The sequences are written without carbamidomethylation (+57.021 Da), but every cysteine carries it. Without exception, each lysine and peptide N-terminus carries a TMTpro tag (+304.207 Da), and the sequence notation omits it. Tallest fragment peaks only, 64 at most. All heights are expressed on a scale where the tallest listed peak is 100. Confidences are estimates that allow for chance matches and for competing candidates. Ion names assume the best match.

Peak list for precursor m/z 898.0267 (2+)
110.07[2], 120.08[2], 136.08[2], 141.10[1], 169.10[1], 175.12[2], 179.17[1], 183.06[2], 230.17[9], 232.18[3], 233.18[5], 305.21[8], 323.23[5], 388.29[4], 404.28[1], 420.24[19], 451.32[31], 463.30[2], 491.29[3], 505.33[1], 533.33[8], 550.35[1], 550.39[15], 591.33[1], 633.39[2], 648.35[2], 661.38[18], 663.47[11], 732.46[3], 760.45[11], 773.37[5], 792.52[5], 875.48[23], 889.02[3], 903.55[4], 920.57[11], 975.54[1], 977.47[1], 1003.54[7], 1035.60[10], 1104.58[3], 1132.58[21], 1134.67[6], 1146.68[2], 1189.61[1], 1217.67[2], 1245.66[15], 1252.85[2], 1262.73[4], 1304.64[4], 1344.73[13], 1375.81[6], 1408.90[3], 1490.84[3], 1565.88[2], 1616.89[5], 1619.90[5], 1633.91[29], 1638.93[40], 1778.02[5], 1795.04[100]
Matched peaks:
- 451.32: y1 +K
- 550.39: y2 +V
- 663.47: y3 +I
- 792.52: y4 +E
- 920.57: y5 +Q
- 1035.60: y6 +D
- 1134.67: y7 +V
- 1262.73: y8 +Q
- 1375.81: y9 +L
- 420.24: b1 +D
- 533.33: b2 +L
- 661.38: b3 +Q
- 760.45: b4 +V
- 875.48: b5 +D
- 1003.54: b6 +Q
- 1132.58: b7 +E
- 1245.66: b8 +I
- 1344.73: b9 +V
- 903.55: y5-NH3
- 505.33: a2
- 633.39: a3
- 732.46: a4
- 975.54: a6
- 1104.58: a7
- 1217.67: a8
- 889.02: p-H2O 2+
- 1795.04: p
- 305.21: whole tag
Putative IDs:
  DLQVDQEIVK - 99%
Modified residues: only the fixed ones
Chemical formula: C67[13C]14H137N15[15N]4O25
Calculated mass: 1794.0384 Da
Intensity explained: 70%
Species: Python bivittatus
Precursor neutral mass: 1794.039 Da
Residues the ladder does not order: none

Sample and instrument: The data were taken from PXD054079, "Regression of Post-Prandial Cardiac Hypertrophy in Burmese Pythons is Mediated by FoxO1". Species of origin: Python bivittatus. Conditions of this sample: material: heart ventricle tissue; mixed: pooled feeding timepoints (TMT multiplex). The digesting enzyme was trypsin. Data were collected on Q Exactive HF-X. Multiply charged fragments may be listed at their singly charged m/z, since the data were charge-deconvoluted.